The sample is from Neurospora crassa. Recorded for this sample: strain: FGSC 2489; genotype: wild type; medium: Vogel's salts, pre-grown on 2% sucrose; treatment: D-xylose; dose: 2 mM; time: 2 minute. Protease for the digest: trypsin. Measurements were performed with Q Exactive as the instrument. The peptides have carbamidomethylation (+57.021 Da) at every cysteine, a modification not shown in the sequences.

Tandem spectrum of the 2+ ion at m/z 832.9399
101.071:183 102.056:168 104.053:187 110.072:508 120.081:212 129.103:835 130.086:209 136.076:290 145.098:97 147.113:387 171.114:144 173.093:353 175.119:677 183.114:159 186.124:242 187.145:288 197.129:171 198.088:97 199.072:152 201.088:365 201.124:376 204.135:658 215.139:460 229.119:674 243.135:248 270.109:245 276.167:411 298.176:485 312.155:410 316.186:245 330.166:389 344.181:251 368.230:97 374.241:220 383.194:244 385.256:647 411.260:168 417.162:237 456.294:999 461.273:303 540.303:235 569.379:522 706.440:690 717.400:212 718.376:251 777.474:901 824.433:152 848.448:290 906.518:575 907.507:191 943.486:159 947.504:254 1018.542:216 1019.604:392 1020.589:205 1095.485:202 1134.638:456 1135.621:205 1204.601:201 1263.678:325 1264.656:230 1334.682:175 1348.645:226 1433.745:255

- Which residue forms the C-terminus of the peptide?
  That is lysine (K).

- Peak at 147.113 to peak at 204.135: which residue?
  The spacing comes out at 57.022. That corresponds to glycine (G), residue mass 57.021.

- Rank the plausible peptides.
  RGAAFTIMVAGESGLGK (very high, 98%)

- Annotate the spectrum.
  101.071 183 ?
102.056 168 imm E
104.053 187 imm M
110.072 508 ?
120.081 212 imm F
129.103 835 y1-H2O+
130.086 209 y1-NH3+
136.076 290 ?
145.098 97 ?
147.113 387 y1+
171.114 144 ?
173.093 353 ?
175.119 677 ?
183.114 159 ?
186.124 242 y2-H2O+
187.145 288 ?
197.129 171 ?
198.088 97 ?
199.072 152 ?
201.088 365 ?
201.124 376 ?
204.135 658 y2+
215.139 460 ?
229.119 674 ?
243.135 248 ?
270.109 245 ?
276.167 411 ?
298.176 485 ?
312.155 410 ?
316.186 245 ?
330.166 389 ?
344.181 251 ?
368.230 97 ?
374.241 220 y4+
383.194 244 ?
385.256 647 ?
411.260 168 ?
417.162 237 ?
456.294 999 ?
461.273 303 y5+
540.303 235 ?
569.379 522 ?
706.440 690 ?
717.400 212 b7+
718.376 251 y8+
777.474 901 ?
824.433 152 p-NH3++
848.448 290 b8+
906.518 575 ?
907.507 191 ?
943.486 159 ?
947.504 254 b9+
1018.542 216 b10+
1019.604 392 ?
1020.589 205 ?
1095.485 202 ?
1134.638 456 ?
1135.621 205 ?
1204.601 201 b12+
1263.678 325 ?
1264.656 230 ?
1334.682 175 ?
1348.645 226 ?
1433.745 255 y15-H2O+
Likely interfering peptide: LDTAEDLEAHIAPLR (2+), giving y1+ 175.119, b2+ 229.119, b3+ 330.166, y3+ 385.256, y4+ 456.294, y5+ 569.379, y6+ 706.440, y7+ 777.474, y8+ 906.518, y9+ 1019.604, y11+ 1263.678